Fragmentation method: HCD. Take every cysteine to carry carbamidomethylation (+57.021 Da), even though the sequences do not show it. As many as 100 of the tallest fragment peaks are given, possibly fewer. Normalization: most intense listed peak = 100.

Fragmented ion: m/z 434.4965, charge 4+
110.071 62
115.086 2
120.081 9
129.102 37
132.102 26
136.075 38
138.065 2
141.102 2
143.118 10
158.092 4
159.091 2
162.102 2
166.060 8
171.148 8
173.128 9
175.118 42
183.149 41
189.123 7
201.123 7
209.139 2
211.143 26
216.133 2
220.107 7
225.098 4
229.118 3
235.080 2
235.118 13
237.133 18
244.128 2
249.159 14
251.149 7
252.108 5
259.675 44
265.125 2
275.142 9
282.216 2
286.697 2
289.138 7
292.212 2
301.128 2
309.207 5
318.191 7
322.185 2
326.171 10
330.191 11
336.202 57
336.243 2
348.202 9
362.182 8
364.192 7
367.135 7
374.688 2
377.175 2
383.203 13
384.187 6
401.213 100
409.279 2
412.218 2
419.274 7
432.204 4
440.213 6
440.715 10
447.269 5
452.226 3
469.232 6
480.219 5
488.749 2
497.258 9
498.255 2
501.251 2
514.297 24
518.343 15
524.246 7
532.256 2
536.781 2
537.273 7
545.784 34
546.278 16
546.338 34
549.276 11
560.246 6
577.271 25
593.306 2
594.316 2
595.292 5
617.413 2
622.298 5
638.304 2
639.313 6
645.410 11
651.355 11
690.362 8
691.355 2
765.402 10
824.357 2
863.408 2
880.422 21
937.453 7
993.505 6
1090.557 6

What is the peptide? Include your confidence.
- VVHPLVPLDNHIPER [secure, 98%]

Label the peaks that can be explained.
y3 401.213, Imm-H 110.071, b3 336.202, y1 175.118, PL-CO internal 183.149, y9(2+) 545.784, b5 546.338, PL internal 211.143, PLDNH internal 577.271, y4 514.297, y7 880.422, VH internal 237.133, a5 518.343, y6(2+) 383.203, HP internal 235.118, b6 645.410, y5 651.355, y6 765.402, y7(2+) 440.715, PLD internal 326.171, HPL internal 348.202, y8(2+) 497.258, a2 171.148, b8-H2O(2+) 419.274, y9(3+) 364.192, DNH internal 367.135, HI internal 251.149, b3-H2O 318.191, y9-NH3(2+) 537.273, LD-CO internal 201.123, PLDN internal 440.213, y3-NH3 384.187, y9 1090.557, y8 993.505, VHPL internal 447.269, NH internal 252.108, LDNH internal 480.219, y7-NH3(2+) 432.204, y1-NH3 158.092, LD internal 229.118, y8-NH3(2+) 488.749, y6-NH3(2+) 374.688, a6 617.413, y9-H2O(2+) 536.781, VH-CO internal 209.139

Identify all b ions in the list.
b3, b5 and b6.

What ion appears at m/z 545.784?
For m/z 545.784, the assignment is y9(2+): the last 9 residues (PLDNHIPER), charge 2+.